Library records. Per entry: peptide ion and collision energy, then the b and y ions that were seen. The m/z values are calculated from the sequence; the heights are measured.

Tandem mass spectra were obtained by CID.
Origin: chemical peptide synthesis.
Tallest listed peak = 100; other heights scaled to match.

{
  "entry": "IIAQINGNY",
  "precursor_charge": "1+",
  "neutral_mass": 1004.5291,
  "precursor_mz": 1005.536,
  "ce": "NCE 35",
  "peak_list": [[296.124,2,"y_2"],[298.213,1,"b_3"],[353.146,3,"y_3"],[426.271,42,"b_4"],[467.188,14,"y_4"],[539.355,62,"b_5"],[580.273,46,"y_5"],[653.398,38,"b_6"],[708.331,50,"y_6"],[710.420,26,"b_7"],[779.368,88,"y_7"],[824.462,100,"b_8"],[892.452,3,"y_8"]]
}

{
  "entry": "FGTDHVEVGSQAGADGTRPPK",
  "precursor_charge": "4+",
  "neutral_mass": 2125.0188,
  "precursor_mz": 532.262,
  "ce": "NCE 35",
  "peak_list": [[205.097,4,"b_2"],[306.145,1,"b_3"],[328.198,13,"y_6 2+"],[329.153,3,"b_6 2+"],[341.218,3,"y_3"],[366.528,2,"y_11 3+"],[385.711,5,"y_7 2+"],[393.674,5,"b_7 2+"],[395.539,4,"y_12 3+"],[414.546,3,"y_13 3+"],[421.172,4,"b_4"],[443.209,6,"b_8 2+"],[447.569,8,"y_14 3+"],[449.741,35,"y_9 2+"],[471.719,5,"b_9 2+"],[485.259,44,"y_10 2+"],[497.319,5,"y_4"],[515.235,12,"b_10 2+"],[523.606,83,"y_16 3+"],[549.289,14,"y_11 2+"],[558.231,6,"b_5"],[569.292,8,"y_17 3+"],[579.265,6,"b_11 2+"],[592.805,13,"y_12 2+"],[595.943,1,"b_18 3+"],[598.367,2,"y_5"],[607.634,6,"y_18 3+"],[614.783,8,"b_12 2+"],[621.315,41,"y_13 2+"],[641.317,46,"y_19 3+"],[643.294,3,"b_13 2+"],[655.389,13,"y_6"],[657.299,3,"b_6"],[660.645,100,"b_20 3+"],[670.849,27,"y_14 2+"],[735.371,20,"y_15 2+"],[736.326,7,"b_15 2+"],[770.416,4,"y_7"],[784.905,3,"y_16 2+"],[786.342,7,"b_7"],[885.410,4,"b_8"],[898.474,2,"y_9"],[942.432,3,"b_9"]]
}

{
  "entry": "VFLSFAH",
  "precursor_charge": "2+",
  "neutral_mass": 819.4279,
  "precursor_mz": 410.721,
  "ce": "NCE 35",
  "peak_list": [[156.077,2,"y_1"],[227.114,1,"y_2"],[247.144,51,"b_2"],[360.228,12,"b_3"],[361.187,3,"y_6 2+"],[374.182,4,"y_3"],[447.260,1,"b_4"],[461.214,21,"y_4"],[574.298,100,"y_5"],[721.367,5,"y_6"]]
}

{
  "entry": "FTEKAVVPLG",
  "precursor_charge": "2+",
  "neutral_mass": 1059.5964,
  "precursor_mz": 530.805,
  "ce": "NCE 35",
  "peak_list": [[189.123,2,"y_2"],[249.123,2,"b_2"],[286.176,75,"y_3"],[385.245,23,"y_4"],[436.747,31,"b_8 2+"],[484.313,5,"y_5"],[493.289,43,"b_9 2+"],[577.298,1,"b_5"],[676.366,20,"b_6"],[775.435,100,"b_7"],[812.488,4,"y_8"]]
}

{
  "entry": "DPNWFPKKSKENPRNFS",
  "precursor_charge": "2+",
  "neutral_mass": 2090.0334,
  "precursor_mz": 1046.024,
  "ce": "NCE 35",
  "peak_list": [[620.315,2,"y_5"],[660.278,1,"b_5"],[716.389,2,"y_12 2+"],[734.358,3,"y_6"],[789.923,1,"y_13 2+"],[863.401,2,"y_7"],[882.963,5,"y_14 2+"],[939.984,7,"y_15 2+"],[988.510,100,"y_16 2+"],[991.496,2,"y_8"],[993.503,1,"b_16 2+"],[1013.520,2,"b_8"],[1078.528,4,"y_9"],[1206.623,2,"y_10"],[1431.770,9,"y_12"],[1578.839,2,"y_13"]]
}

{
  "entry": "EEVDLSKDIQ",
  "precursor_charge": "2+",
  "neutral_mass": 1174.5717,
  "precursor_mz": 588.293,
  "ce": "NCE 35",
  "peak_list": [[259.092,25,"b_2"],[260.160,15,"y_2"],[295.661,1,"y_5 2+"],[358.161,19,"b_3"],[375.187,7,"y_3"],[409.716,15,"y_7 2+"],[458.717,3,"b_8 2+"],[459.251,26,"y_8 2+"],[473.188,11,"b_4"],[503.282,66,"y_4"],[515.259,7,"b_9 2+"],[523.772,7,"y_9 2+"],[590.314,3,"y_5"],[673.304,14,"b_6"],[703.398,55,"y_6"],[801.399,8,"b_7"],[818.425,100,"y_7"],[916.426,12,"b_8"],[917.494,60,"y_8"],[1029.510,100,"b_9"]]
}

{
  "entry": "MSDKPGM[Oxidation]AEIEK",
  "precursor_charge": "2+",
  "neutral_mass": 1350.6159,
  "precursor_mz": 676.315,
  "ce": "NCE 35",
  "peak_list": [[276.155,4,"y_2"],[334.107,6,"b_3"],[389.239,6,"y_3"],[445.718,2,"y_8 2+"],[462.202,8,"b_4"],[509.766,29,"y_9 2+"],[559.254,4,"b_5"],[567.279,12,"y_10 2+"],[589.319,4,"y_5"],[603.263,2,"b_11 2+"],[610.795,12,"y_11 2+"],[616.276,4,"b_6"],[763.311,2,"b_7"],[793.376,6,"y_7"],[890.429,100,"y_8"],[963.391,8,"b_9"],[1018.524,4,"y_9"],[1076.475,8,"b_10"],[1205.518,10,"b_11"]]
}